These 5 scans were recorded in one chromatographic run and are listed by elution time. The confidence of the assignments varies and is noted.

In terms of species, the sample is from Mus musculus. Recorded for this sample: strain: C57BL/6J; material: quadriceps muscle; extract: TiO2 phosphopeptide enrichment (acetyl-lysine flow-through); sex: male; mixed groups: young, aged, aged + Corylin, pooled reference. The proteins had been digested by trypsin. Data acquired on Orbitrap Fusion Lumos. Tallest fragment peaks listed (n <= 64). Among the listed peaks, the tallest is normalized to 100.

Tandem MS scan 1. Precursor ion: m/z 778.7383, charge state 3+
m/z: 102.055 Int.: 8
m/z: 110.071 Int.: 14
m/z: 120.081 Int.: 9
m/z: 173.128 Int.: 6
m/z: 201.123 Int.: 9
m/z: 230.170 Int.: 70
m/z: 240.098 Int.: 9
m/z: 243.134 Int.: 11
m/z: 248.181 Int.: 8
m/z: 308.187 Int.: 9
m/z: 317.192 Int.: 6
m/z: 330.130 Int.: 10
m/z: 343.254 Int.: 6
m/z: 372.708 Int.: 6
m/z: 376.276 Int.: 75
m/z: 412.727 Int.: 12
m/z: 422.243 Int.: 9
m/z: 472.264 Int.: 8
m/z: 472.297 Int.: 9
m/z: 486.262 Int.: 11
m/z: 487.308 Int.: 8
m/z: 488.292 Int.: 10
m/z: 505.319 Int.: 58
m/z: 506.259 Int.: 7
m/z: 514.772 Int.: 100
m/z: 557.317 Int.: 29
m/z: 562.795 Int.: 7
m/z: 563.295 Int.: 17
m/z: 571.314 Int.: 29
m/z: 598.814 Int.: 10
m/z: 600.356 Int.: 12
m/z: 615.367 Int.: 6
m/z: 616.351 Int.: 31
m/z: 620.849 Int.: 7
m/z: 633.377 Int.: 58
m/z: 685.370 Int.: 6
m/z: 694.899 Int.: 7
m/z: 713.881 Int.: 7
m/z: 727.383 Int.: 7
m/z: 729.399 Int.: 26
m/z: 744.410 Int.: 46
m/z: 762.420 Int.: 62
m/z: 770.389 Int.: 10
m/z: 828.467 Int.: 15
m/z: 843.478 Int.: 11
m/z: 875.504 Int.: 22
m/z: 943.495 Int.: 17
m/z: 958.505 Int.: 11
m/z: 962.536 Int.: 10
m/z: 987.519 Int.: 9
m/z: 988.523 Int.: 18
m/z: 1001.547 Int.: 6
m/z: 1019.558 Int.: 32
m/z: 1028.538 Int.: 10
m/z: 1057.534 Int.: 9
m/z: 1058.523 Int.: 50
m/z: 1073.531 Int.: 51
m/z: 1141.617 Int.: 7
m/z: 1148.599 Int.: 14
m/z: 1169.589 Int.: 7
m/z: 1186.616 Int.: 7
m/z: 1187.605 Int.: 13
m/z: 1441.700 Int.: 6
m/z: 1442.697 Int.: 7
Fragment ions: -
Candidate: no peptide assigned

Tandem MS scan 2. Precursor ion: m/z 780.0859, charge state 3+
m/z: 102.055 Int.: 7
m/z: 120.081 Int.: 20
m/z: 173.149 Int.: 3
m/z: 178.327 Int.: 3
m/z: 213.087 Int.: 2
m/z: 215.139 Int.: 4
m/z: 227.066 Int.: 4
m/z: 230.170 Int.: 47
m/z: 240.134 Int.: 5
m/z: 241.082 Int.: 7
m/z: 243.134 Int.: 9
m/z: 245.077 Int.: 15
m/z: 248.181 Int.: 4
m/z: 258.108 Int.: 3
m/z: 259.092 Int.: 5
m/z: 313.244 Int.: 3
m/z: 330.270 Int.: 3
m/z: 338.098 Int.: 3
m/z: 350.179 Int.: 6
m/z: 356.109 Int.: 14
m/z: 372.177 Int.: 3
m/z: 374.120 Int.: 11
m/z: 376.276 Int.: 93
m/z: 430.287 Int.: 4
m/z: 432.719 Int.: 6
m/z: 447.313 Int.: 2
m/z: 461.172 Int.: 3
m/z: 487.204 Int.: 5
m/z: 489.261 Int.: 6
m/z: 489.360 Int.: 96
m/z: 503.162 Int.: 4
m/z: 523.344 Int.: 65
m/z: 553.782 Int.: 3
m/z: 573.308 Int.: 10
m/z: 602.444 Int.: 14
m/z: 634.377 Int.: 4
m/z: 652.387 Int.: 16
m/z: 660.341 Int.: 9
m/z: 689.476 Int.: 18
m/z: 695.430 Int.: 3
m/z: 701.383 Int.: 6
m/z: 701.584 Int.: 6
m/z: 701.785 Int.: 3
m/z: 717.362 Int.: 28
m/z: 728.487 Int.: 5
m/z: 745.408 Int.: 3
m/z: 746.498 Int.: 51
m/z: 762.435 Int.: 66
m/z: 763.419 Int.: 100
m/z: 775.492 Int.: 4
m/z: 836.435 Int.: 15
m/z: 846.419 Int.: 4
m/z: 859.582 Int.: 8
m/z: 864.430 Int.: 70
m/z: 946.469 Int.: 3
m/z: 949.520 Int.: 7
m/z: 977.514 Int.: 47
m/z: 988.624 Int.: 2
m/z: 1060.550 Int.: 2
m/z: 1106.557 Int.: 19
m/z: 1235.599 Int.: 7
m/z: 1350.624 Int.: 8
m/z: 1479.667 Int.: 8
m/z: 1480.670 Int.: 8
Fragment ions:
y1 +K[TMT6plex]: 376.276
y2 +L: 489.360
y3 +I: 602.444
y4 +S: 689.476
y5 +G: 746.498
y6 +L: 859.582
y7 +E: 988.624
b2 +[TMT6plex]-DK[Succinyl]: 573.308
b3 +S: 660.341
b4 +G: 717.362
b5 +F: 864.430
b5(2+): 432.719
b6 +I: 977.514
b6(2+): 489.261
b7 +E: 1106.557
b7(2+): 553.782
b8 +E: 1235.599
b9 +D: 1350.624
b10 +E: 1479.667
y5-H2O: 728.487
b4-H2O(2+): 350.179
b5-H2O: 846.419
a5: 836.435
a6: 949.520
IE-CO internal: 215.139
ED-H2O internal: 227.066
EE-H2O internal: 241.082
IE internal: 243.134
ED internal: 245.077
EE internal: 259.092
EED-H2O internal: 356.109
IEE internal: 372.177
EED internal: 374.120
IEED internal: 487.204
EEDE internal: 503.162
imm(E): 102.055
imm(F): 120.081
cleaved tag: 230.170
b10+i: 1480.670
Candidate: [TMT6plex]-DK[Succinyl]SGFIEEDELGSILK[TMT6plex]
Conf.: probable
Close rivals: n/a
Calculated monoisotopic mass: 2337.2357 Da
Matched intensity: 69%
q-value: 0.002

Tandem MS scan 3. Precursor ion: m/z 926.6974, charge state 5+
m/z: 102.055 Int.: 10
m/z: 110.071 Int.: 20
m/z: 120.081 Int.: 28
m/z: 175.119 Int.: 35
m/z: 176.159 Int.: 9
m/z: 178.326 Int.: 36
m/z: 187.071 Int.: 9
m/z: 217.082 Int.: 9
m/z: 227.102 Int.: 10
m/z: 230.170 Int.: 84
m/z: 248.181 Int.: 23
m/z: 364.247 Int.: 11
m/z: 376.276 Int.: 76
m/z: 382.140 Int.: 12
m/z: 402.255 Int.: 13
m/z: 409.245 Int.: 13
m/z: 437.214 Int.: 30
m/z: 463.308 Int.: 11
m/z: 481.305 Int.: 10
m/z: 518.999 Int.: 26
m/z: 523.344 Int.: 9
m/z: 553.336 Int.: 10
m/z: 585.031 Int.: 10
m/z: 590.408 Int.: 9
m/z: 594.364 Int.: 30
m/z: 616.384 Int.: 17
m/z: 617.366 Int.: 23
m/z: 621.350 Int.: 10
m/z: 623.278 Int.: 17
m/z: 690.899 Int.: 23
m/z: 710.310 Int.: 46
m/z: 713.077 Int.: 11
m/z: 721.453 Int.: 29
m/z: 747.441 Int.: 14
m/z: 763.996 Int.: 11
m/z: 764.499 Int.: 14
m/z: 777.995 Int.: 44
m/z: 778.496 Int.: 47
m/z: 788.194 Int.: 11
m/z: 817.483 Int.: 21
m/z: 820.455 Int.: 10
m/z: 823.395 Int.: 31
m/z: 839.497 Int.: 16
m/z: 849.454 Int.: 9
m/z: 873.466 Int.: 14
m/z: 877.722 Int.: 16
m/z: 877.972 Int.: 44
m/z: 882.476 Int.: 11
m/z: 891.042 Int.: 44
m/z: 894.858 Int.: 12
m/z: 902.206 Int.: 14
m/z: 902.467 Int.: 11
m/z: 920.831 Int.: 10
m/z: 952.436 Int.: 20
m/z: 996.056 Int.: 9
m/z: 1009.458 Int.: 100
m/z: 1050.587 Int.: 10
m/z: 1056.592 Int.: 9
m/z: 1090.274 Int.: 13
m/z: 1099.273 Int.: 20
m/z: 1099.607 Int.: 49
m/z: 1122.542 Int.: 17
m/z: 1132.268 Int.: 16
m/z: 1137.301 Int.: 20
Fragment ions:
y1 +R: 175.119
y3 +FD: 437.214
y5 +AD: 623.278
y6 +S: 710.310
y7 +L: 823.395
y8 +E: 952.436
y9 +G: 1009.458
y10 +I: 1122.542
b3 +[TMT6plex]-DK[TMT6plex]D: 817.483
b3(2+): 409.245
b5(2+) +GK[TMT6plex]: 616.384
b7(2+) +PL: 721.453
b7(3+): 481.305
b8(2+) +L: 777.995
b8(3+): 518.999
b10(2+) +PE: 891.042
b10(3+): 594.364
imm(E): 102.055
imm(F): 120.081
cleaved tag: 230.170
b8(2+)+i: 778.496
Candidate: [TMT6plex]-DK[TMT6plex]DGK[TMT6plex]PLLPEPEETSK[TMT6plex]SLSES[Phospho]ELIGELSADFDR isolated at M+1
Conf.: unlikely
Close rivals: [TMT6plex]-DK[TMT6plex]DGK[TMT6plex]PLLPEPEETSK[TMT6plex]SLS[Phospho]ESELIGELSADFDR isolated at M+1 - unlikely; [TMT6plex]-DK[TMT6plex]DGK[TMT6plex]PLLPEPEETSK[TMT6plex]S[Phospho]LSESELIGELSADFDR isolated at M+1 - unlikely; [TMT6plex]-DK[TMT6plex]DGK[TMT6plex]PLLPEPEETS[Phospho]K[TMT6plex]SLSESELIGELSADFDR isolated at M+1 - unlikely
Localization is not certain.

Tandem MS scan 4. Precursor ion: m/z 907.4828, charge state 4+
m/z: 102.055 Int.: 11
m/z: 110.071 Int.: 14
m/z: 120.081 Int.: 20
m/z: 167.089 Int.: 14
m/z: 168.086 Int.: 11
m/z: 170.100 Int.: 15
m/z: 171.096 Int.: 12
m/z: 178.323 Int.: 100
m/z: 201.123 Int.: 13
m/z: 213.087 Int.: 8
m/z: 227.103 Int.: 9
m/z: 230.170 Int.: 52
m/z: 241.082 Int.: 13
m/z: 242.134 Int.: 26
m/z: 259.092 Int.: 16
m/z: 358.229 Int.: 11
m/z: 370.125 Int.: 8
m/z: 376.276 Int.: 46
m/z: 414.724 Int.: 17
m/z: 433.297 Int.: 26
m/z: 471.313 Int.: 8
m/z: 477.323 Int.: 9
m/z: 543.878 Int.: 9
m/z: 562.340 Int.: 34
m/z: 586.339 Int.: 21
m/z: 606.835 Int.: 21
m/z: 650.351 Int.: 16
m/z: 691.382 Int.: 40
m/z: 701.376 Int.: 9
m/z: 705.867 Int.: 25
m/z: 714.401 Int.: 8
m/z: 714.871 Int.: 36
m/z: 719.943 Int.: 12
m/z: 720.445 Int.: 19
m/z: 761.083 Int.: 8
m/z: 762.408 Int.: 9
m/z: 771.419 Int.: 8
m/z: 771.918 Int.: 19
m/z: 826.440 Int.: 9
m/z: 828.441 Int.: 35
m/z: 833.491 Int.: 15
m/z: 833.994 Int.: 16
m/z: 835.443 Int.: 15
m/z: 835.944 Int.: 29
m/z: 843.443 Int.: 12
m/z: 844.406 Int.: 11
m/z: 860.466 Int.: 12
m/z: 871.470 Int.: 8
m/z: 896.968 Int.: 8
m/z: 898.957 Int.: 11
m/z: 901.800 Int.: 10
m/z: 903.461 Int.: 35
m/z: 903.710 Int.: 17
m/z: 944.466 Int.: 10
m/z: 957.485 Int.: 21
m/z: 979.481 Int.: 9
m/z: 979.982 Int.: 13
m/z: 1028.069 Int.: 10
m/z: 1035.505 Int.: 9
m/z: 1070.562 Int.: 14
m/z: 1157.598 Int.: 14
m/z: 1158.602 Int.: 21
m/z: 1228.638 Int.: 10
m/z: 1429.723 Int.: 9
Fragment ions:
y1 +K[TMT6plex]: 376.276
y2 +G: 433.297
y3 +E: 562.340
y4 +E: 691.382
y5 +H: 828.441
y5(2+): 414.724
y6 +E: 957.485
y7 +L: 1070.562
y8 +S: 1157.598
y9 +A: 1228.638
y16(2+): 979.481
b1 +[TMT6plex]-Q: 358.229
b2 +L: 471.313
imm(E): 102.055
imm(H): 110.071
cleaved tag: 230.170
y16(2+)+i: 979.982
y8+i: 1158.602
Candidate: [TMT6plex]-QLEVEK[TMT6plex]LELQSALEEAEASLEHEEGK[TMT6plex] isolated at M+1
Conf.: possible
Close rivals: [TMT6plex]-QLEVEK[TMT6plex]LELQ[Deamidated]SALEEAEASLEHEEGK[TMT6plex] - possible
The 1 Da shift has two readings: isotope or deamidation.

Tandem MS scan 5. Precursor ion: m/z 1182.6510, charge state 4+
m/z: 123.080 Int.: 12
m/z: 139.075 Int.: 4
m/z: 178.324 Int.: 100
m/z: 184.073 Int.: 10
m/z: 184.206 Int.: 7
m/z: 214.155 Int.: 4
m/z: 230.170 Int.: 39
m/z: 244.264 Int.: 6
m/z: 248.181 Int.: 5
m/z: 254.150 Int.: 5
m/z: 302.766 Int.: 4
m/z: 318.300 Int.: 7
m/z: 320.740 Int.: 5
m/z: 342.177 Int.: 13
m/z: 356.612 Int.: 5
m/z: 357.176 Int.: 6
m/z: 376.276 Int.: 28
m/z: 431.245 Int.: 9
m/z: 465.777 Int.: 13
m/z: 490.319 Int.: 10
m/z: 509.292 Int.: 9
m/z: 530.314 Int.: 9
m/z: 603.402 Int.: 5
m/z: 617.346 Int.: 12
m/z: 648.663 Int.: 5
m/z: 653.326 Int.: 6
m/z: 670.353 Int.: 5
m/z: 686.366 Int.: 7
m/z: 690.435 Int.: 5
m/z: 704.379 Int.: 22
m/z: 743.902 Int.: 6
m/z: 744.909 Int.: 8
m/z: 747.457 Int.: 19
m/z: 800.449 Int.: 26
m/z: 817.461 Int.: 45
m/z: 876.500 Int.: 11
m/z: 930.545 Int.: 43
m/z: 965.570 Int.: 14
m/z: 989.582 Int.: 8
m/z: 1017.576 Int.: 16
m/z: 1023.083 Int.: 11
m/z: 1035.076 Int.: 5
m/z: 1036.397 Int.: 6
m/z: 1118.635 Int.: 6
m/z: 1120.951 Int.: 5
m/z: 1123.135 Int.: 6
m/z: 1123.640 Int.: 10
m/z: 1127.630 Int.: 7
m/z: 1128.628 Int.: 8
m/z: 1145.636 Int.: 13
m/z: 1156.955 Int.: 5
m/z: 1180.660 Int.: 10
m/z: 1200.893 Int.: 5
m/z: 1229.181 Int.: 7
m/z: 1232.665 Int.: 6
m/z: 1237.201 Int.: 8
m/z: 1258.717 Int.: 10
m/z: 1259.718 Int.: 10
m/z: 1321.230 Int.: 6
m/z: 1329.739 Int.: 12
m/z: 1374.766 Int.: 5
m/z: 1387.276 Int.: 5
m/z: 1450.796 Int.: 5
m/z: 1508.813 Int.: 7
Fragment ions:
y1 +K[TMT6plex]: 376.276
y2 +N: 490.319
y3 +L: 603.402
y4 +S: 690.435
y5 +G: 747.457
y6 +E: 876.500
y7 +I: 989.582
y8 +E: 1118.635
y9 +N: 1232.665
y13(2+): 965.570
y14(2+) +D: 1023.083
y16(2+) +TV: 1123.135
y17(2+) +D: 1180.660
y18(2+) +L: 1237.201
y20(2+) +GQ: 1329.739
b2 +[TMT6plex]-NS: 431.245
b3 +V: 530.314
b4 +S: 617.346
b5 +S: 704.379
b6 +L: 817.461
b7 +L: 930.545
b8 +S: 1017.576
b9 +Q: 1145.636
b10 +L: 1258.717
y20-NH3(2+): 1321.230
b5-H2O: 686.366
b9-H2O: 1127.630
LNN internal: 342.177
LDQ internal: 357.176
cleaved tag: 230.170
y16(2+)+i: 1123.640
b9-H2O+i: 1128.628
b10+i: 1259.718
Candidate: [TMT6plex]-NSVSSLLSQLNNLLDQLGQLDTVDLNK[TMT6plex]LNEIEGSLNK[TMT6plex] isolated at M+1
Conf.: possible
Close rivals: [TMT6plex]-NSVSSLLSQLNNLLDQ[Deamidated]LGQLDTVDLNK[TMT6plex]LNEIEGSLNK[TMT6plex] - unlikely; [TMT6plex]-NSVSSLLSQLNNLLDQLGQ[Deamidated]LDTVDLNK[TMT6plex]LNEIEGSLNK[TMT6plex] - unlikely
The 1 Da shift has two readings: isotope or deamidation.